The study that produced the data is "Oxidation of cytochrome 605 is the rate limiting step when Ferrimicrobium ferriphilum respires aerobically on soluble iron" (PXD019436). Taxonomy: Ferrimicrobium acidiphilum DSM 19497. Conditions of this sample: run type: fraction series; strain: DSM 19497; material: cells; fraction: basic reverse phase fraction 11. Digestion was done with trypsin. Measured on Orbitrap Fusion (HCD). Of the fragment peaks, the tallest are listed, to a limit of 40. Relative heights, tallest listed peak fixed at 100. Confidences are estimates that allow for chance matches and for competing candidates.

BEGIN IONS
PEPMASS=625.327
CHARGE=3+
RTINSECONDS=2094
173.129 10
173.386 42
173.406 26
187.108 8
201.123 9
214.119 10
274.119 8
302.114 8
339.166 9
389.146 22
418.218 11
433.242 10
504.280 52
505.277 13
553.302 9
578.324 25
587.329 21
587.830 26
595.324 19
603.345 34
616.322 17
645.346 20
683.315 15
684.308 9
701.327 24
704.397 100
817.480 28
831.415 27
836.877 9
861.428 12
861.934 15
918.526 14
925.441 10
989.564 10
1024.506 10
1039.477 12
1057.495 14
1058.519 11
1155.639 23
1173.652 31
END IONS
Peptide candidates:
  GGVSWDVPSATLTVAQASK, probability 99%
Modified residues: none; Formula: C82H132N22O28; Intensity explained: 66%; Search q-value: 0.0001; Organism: Ferrimicrobium acidiphilum
Fragment assignments: int(TV-CO) = 173.129; int(VS) = 187.108; int(TV) = 201.123; b(3) = 214.119; int(SW) = 274.119; int(WD) = 302.114; int(SWD) = 389.146; y(4) = 433.242; y(5) = 504.280; y(12)-H2O^2 = 578.324; y(12)^2 = 587.329; y(12)^2 M+1 = 587.830; y(6) = 603.345; b(7)-H2O = 683.315; b(7) = 701.327; y(7) = 704.397; y(8) = 817.480; y(9) = 918.526; y(10) = 989.564; b(11)-H2O = 1039.477; b(11) = 1057.495; y(12)-H2O = 1155.639; y(12) = 1173.652